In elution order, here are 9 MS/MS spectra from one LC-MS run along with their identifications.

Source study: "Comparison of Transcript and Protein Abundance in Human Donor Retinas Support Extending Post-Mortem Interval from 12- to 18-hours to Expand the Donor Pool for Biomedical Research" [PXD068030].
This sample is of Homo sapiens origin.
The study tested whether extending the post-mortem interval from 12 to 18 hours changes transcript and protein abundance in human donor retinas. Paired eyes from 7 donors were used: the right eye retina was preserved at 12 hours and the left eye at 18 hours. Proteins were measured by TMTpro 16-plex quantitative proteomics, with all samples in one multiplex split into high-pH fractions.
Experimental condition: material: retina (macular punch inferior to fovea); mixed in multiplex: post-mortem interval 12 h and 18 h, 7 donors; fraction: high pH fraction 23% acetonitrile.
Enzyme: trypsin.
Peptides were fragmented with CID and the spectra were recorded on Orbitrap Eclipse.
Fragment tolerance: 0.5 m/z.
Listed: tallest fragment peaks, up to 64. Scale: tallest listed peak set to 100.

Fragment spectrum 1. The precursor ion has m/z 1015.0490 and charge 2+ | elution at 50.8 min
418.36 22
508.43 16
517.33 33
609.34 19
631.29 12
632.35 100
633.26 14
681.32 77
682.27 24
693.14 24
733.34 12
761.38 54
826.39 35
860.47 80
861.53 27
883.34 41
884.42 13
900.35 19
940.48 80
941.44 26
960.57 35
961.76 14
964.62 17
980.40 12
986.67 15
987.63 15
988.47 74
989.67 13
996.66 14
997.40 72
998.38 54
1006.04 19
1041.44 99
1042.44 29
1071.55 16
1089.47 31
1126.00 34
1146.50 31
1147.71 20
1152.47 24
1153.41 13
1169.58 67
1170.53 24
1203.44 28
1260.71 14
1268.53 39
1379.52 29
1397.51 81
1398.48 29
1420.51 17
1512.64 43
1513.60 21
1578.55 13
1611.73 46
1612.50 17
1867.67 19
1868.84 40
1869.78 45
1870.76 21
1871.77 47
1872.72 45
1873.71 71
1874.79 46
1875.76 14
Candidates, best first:
* [TMTpro]-LVDEVQTGGGC[Carbamidomethyl]TGK[TMTpro], confident, 99%
Bonds covered: 12 of 13 | Residues the ladder does not order: G13-K14
Peak labels:
m/z 508.43: y2
m/z 609.34: y3
m/z 826.39: y5
m/z 883.34: y6
m/z 940.48: y7
m/z 1041.44: y8
m/z 1169.58: y9
m/z 1268.53: y10
m/z 1397.51: y11
m/z 1512.64: y12
m/z 1611.73: y13
m/z 418.36: b1
m/z 517.33: b2
m/z 632.35: b3
m/z 761.38: b4
m/z 860.47: b5
m/z 988.47: b6
m/z 1089.47: b7
m/z 1146.50: b8
m/z 1260.71: b10
m/z 1420.51: b11
m/z 1152.47: y9-17
m/z 1071.55: b7-18
m/z 733.34: a4
m/z 1006.04: parent-18^2+
m/z 633.26: b3 13C
m/z 861.53: b5 13C
m/z 884.42: y6 13C
m/z 941.44: y7 13C
m/z 989.67: b6 13C
m/z 1042.44: y8 13C
m/z 1153.41: y9-17 13C
m/z 1170.53: y9 13C
m/z 1398.48: y11 13C
m/z 1513.60: y12 13C

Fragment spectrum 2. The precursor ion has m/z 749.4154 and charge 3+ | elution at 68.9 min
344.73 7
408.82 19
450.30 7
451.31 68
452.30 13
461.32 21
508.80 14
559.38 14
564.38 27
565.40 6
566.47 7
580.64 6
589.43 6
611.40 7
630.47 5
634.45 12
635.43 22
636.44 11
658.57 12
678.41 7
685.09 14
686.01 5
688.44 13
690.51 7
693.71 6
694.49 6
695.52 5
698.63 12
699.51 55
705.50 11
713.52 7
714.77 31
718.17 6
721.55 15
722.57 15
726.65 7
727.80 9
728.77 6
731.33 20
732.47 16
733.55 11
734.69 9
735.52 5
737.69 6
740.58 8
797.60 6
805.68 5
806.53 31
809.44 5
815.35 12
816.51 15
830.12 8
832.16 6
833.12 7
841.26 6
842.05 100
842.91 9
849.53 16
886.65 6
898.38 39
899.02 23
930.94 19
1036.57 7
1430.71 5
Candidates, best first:
* [TMTpro]-RQVQSLTC[Trioxidation]EVDALK[TMTpro], probable, 90%
Bonds covered: 10 of 13 | Residues the ladder does not order: S5-L6, C8-E9, V10-D11
Peak labels:
m/z 451.31: y1
m/z 564.38: y2
m/z 635.43: y3
m/z 849.53: y5
m/z 1430.71: y10
m/z 461.32: b1
m/z 589.43: b2
m/z 688.44: b3
m/z 344.73: b3^2+
m/z 816.51: b4
m/z 408.82: b4^2+
m/z 508.80: b6^2+
m/z 559.38: b7^2+
m/z 699.51: b9^2+
m/z 806.53: b11^2+
m/z 842.05: b12^2+
m/z 898.38: b13^2+
m/z 690.51: b9-18^2+
m/z 636.44: y3 13C

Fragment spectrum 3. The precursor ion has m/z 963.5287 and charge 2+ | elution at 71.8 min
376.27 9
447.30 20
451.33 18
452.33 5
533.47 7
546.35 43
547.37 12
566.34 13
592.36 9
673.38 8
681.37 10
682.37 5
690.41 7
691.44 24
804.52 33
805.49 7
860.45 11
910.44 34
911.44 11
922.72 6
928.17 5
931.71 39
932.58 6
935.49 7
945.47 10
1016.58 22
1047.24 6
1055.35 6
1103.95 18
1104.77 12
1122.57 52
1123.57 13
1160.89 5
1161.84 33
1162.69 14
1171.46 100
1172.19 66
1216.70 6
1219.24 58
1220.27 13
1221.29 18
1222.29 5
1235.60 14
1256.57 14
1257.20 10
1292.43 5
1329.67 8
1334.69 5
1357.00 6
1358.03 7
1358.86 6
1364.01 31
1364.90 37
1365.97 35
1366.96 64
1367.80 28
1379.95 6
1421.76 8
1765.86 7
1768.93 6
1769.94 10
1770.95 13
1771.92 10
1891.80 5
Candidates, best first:
* [TMTpro]-SLSVIPDSGYISEVR, confident, 99%
Bonds covered: 5 of 14 | Residues the ladder does not order: S1-L2, P6-D7, S8-R15
Peak labels:
m/z 910.44: y8
m/z 1122.57: y10
m/z 1235.60: y11
m/z 1334.69: y12
m/z 1421.76: y13
m/z 592.36: b3
m/z 691.44: b4
m/z 804.52: b5
m/z 1016.58: b7
m/z 673.38: b4-18
m/z 911.44: y8 13C
m/z 1123.57: y10 13C

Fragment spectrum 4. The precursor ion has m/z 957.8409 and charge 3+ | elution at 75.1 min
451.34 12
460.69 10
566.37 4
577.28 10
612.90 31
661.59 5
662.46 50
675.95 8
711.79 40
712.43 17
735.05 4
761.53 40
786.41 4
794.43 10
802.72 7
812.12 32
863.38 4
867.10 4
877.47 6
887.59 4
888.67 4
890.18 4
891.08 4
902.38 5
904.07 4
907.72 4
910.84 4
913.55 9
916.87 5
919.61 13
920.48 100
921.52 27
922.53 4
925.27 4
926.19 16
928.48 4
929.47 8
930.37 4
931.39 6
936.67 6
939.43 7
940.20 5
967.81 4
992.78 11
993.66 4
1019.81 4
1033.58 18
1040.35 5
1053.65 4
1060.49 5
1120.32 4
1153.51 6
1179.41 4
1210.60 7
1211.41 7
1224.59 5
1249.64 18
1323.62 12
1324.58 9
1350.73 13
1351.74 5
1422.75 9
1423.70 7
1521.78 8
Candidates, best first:
* [TMTpro]-INNAC[Carbamidomethyl]FEAVVVTN[Deamidated]TIPQEDK[TMTpro], probable, 95%
Bonds covered: 11 of 19 | Residues the ladder does not order: I1-C5, F6-E7, N13-T14, P16-E18
Peak labels:
m/z 451.34: y1
m/z 566.37: y2
m/z 920.48: y5
m/z 460.69: y5^2+
m/z 1033.58: y6
m/z 1249.64: y8
m/z 1350.73: y9
m/z 675.95: y9^2+
m/z 877.47: b5
m/z 1153.51: b7
m/z 577.28: b7^2+
m/z 1224.59: b8
m/z 612.90: b8^2+
m/z 1323.62: b9
m/z 662.46: b9^2+
m/z 1422.75: b10
m/z 711.79: b10^2+
m/z 1521.78: b11
m/z 761.53: b11^2+
m/z 812.12: b12^2+
m/z 921.52: y5 13C
m/z 1324.58: b9 13C
m/z 1351.74: y9 13C
m/z 1423.70: b10 13C

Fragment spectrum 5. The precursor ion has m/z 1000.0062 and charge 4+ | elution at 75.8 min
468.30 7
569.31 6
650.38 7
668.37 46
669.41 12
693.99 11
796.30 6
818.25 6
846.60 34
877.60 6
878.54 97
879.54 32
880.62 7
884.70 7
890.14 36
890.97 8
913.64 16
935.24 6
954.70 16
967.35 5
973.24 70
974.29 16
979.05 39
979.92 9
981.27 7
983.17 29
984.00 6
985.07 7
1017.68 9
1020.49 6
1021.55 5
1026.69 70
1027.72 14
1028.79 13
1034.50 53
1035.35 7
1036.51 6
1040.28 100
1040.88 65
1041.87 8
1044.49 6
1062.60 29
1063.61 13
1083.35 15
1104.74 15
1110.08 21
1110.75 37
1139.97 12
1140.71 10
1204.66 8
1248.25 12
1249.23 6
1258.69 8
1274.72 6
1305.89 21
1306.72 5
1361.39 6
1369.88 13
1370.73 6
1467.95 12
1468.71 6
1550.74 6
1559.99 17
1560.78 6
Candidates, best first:
* [TMTpro]-YTVPLPSPVQDSENLSGESGTFYEGTDDK[TMTpro]VR via the M+1 peak, probable, 95%
Bonds covered: 15 of 30 | Residues the ladder does not order: P4-L5, P6-S7, P8-V9, Q10-D11, G20-R31
Peak labels:
m/z 846.60: y12^2+
m/z 890.14: y13^2+
m/z 954.70: y14^2+
m/z 983.17: y15^2+
m/z 1026.69: y16^2+
m/z 1083.35: y17^2+
m/z 1139.97: y18^2+
m/z 1204.66: y19^2+
m/z 1248.25: y20^2+
m/z 913.64: y22^3+
m/z 1467.95: y24^2+
m/z 979.05: y24^3+
m/z 1559.99: y26^2+
m/z 1040.28: y26^3+
m/z 468.30: b1
m/z 569.31: b2
m/z 668.37: b3
m/z 878.54: b5
m/z 1062.60: b7
m/z 1258.69: b9
m/z 973.24: b15^2+
m/z 1020.49: y6-17
m/z 1017.68: y16-18^2+
m/z 1550.74: y26-18^2+
m/z 650.38: b3-18
m/z 693.99: y9^2+ or b10^2+
m/z 1305.89: y21^2+ or b22^2+
m/z 1369.88: y22^2+ or b10-17
m/z 669.41: b3 13C
m/z 879.54: b5 13C
m/z 1063.61: b7 13C

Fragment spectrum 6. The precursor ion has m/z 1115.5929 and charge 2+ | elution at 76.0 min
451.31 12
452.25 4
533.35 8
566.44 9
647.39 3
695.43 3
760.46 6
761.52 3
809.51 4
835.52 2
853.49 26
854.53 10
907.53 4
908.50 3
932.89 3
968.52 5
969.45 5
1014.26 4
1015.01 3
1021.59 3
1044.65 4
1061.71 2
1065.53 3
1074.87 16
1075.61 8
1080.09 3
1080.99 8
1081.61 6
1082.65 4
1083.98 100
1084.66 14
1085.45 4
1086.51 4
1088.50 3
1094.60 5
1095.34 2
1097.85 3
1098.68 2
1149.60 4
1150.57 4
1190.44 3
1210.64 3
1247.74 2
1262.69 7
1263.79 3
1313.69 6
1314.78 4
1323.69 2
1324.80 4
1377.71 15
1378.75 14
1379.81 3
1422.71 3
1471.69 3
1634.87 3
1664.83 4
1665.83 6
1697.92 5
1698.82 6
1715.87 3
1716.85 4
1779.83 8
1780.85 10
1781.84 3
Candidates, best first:
* [TMTpro]-LDNLM[Oxidation]LELDGTEN[Deamidated]K[TMTpro], confident, 99%
Bonds covered: 11 of 13 | Residues the ladder does not order: L1-D2, G10-T11
Peak labels:
m/z 451.31: y1
m/z 566.44: y2
m/z 695.43: y3
m/z 853.49: y5
m/z 968.52: y6
m/z 1081.61: y7
m/z 1210.64: y8
m/z 1323.69: y9
m/z 1697.92: y12
m/z 533.35: b2
m/z 647.39: b3
m/z 760.46: b4
m/z 907.53: b5
m/z 1149.60: b7
m/z 1262.69: b8
m/z 1377.71: b9
m/z 1664.83: b12
m/z 1779.83: b13
m/z 835.52: y5-18
m/z 452.25: y1 13C
m/z 761.52: b4 13C
m/z 854.53: y5 13C
m/z 908.50: b5 13C
m/z 1082.65: y7 13C
m/z 1150.57: b7 13C
m/z 1263.79: b8 13C
m/z 1378.75: b9 13C
m/z 1698.82: y12 13C
m/z 1780.85: b13 13C

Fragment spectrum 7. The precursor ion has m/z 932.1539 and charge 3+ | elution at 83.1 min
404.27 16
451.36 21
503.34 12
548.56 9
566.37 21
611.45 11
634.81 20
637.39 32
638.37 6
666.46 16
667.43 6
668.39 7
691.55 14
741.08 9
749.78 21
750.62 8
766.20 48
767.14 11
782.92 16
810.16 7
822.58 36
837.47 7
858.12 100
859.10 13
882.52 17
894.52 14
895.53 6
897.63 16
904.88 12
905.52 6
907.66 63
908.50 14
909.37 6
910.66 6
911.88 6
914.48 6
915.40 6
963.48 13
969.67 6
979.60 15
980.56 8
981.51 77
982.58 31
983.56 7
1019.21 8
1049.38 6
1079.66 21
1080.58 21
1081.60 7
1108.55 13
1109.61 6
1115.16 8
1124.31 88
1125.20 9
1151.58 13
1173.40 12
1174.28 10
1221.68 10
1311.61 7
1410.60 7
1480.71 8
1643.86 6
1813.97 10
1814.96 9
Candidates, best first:
* [TMTpro]-VVYGGGAAEISC[Trioxidation]ALAVSQEADK[TMTpro], probable, 85%
Bonds covered: 15 of 21 | Residues the ladder does not order: A7-E9, S11-C12, Q18-E19
Peak labels:
m/z 451.36: y1
m/z 566.37: y2
m/z 637.39: y3
m/z 894.52: y5
m/z 981.51: y6
m/z 1151.58: y8
m/z 668.39: y10^2+
m/z 404.27: b1
m/z 503.34: b2
m/z 666.46: b3
m/z 837.47: b6
m/z 1108.55: b9
m/z 1221.68: b10
m/z 611.45: b10^2+
m/z 766.20: b13^2+
m/z 1643.86: b14
m/z 822.58: b14^2+
m/z 858.12: b15^2+
m/z 1813.97: b16
m/z 907.66: b16^2+
m/z 1079.66: b19^2+
m/z 1115.16: b20^2+
m/z 963.48: y6-18
m/z 979.60: b8 or y16^2+
m/z 667.43: b3 13C
m/z 895.53: y5 13C
m/z 982.58: y6 13C
m/z 1109.61: b9 13C
m/z 1814.96: b16 13C

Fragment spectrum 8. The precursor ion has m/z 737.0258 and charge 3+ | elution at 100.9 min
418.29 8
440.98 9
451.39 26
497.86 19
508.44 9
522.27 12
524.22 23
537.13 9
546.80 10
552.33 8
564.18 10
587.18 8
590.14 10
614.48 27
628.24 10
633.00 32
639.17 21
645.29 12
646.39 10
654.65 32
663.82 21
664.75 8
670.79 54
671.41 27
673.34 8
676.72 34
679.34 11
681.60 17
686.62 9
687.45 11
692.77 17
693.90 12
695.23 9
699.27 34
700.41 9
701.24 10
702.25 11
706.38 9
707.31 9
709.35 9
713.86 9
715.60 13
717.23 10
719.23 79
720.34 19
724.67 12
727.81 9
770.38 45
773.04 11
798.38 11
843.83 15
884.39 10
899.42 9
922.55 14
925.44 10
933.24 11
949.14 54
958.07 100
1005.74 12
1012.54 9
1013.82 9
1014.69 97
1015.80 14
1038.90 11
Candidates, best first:
* [TMTpro]-DTNYTLNTDSLDWALY, probable, 90%
Bonds covered: 9 of 15 | Residues the ladder does not order: D1-Y4, N7-T8, D9-S10, L11-D12
Peak labels:
m/z 552.33: y4
m/z 798.38: b4
m/z 899.42: b5
m/z 1012.54: b6
m/z 614.48: b8^2+
m/z 715.60: b10^2+
m/z 922.55: b13^2+
m/z 958.07: b14^2+
m/z 1014.69: b15^2+
m/z 949.14: b14-18^2+

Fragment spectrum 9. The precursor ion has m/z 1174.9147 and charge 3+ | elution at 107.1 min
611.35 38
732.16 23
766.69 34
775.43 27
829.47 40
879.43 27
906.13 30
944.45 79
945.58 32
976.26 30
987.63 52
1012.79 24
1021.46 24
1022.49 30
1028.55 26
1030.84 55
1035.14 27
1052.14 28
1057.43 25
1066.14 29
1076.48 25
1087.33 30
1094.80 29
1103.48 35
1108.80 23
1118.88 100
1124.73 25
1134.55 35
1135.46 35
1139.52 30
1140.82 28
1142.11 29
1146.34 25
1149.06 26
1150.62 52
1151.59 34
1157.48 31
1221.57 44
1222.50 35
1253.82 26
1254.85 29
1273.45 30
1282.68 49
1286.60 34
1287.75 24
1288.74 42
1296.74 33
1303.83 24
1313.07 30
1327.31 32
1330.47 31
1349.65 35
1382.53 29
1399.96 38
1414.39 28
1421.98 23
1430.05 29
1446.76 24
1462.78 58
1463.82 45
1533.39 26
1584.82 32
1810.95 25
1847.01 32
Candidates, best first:
* [TMTpro]-ESEEELEAQISFLQGQLNDLDAM[Oxidation]C[Carbamidomethyl]K[TMTpro] via the M+1 peak, probable, 95%
Bonds covered: 12 of 24 | Residues the ladder does not order: E1-L6, F12-Q14, G15-L17, N18-D19, A22-M23, C24-K25
Peak labels:
m/z 611.35: y2
m/z 829.47: y4
m/z 944.45: y5
m/z 1057.43: y6
m/z 1286.60: y8
m/z 1584.82: y11
m/z 1030.84: y15^2+
m/z 1087.33: y16^2+
m/z 1021.46: b6
m/z 1150.62: b7
m/z 1221.57: b8
m/z 1349.65: b9
m/z 1462.78: b10
m/z 775.43: b11^2+
m/z 1118.88: b17^2+
m/z 1142.11: y17-18^2+
m/z 1382.53: b22^2+ or y9-17
m/z 945.58: y5 13C
m/z 1151.59: b7 13C
m/z 1222.50: b8 13C
m/z 1287.75: y8 13C
m/z 1463.82: b10 13C